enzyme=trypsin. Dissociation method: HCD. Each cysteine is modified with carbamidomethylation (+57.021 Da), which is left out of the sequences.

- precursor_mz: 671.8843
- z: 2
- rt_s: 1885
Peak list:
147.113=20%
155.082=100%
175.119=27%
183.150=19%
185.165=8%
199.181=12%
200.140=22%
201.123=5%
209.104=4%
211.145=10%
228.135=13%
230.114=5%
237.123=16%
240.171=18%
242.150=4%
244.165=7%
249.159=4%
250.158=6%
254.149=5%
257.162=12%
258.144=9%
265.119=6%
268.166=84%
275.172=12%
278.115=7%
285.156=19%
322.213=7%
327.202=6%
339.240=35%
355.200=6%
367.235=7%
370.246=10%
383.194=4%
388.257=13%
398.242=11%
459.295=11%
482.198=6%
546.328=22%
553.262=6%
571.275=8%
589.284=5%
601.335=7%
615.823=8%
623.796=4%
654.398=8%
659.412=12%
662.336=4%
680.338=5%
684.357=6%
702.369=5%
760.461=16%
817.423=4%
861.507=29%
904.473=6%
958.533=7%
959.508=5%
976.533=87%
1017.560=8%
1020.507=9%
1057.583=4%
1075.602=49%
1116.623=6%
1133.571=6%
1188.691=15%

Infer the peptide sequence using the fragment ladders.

In neutral form, the 2+ precursor at m/z 671.8843 has a mass of 1341.754 Da.

y-ion series, C-terminus onward, starting at 19.018 (water plus a proton):
y1 147.113: +128.095 = K
y2 275.172: +128.059 = Q
y3 388.257: +113.085 = L/I
y4 459.295: +71.038 = A
y5 546.328: +87.033 = S
y6 659.412: +113.084 = L/I
y7 760.461: +101.049 = T
y8 861.507: +101.046 = T
y9 976.533: +115.026 = D
y10 1075.602: +99.069 = V
y11 1188.691: +113.089 = L/I
From the final y ion to the whole peptide (MH+): 154.07 = tentatively G + P, order unknown

Series: b; read from: N-terminus; start: a proton (1.007):
b2 155.082: +154.075 = tentatively G + P, order unknown
b3 268.166: +113.084 = L/I
b4 367.235: +99.069 = V
b? 684.357: +317.122 = tentatively M + W, order unknown

So far the sequence reads <gap 154.075>LVDTTLSALQK, with masses in place of the unread parts. Leu and Ile weigh the same, so both are written L.

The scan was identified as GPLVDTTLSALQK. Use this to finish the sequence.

GP accounts for the 154.075 gap (calc. 154.074).
The peptide's calculated mass is 1341.750 Da.

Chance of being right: 0.99
Peaks accounted for: 147.113 y1, 275.172 y2, 388.257 y3, 459.295 y4, 546.328 y5, 659.412 y6, 760.461 y7, 861.507 y8, 976.533 y9, 1075.602 y10, 1188.691 y11, 155.082 b2, 268.166 b3, 367.235 b4, 684.357 b7, 257.162 y2-H2O, 258.144 y2-NH3, 370.246 y3-H2O, 959.508 y9-NH3, 1057.583 y10-H2O, 250.158 b3-H2O, 240.171 a3, 339.240 a4, 183.150 int PL-CO, 201.123 int LS, 211.145 int PL, 242.150 int LQ
Apparently also in the isolation window: NIVLSTLNNDIK/2 at m/z 672.38, with 228.135 b2, 327.202 b3, 904.473 y8, 1017.560 y9, 1116.623 y10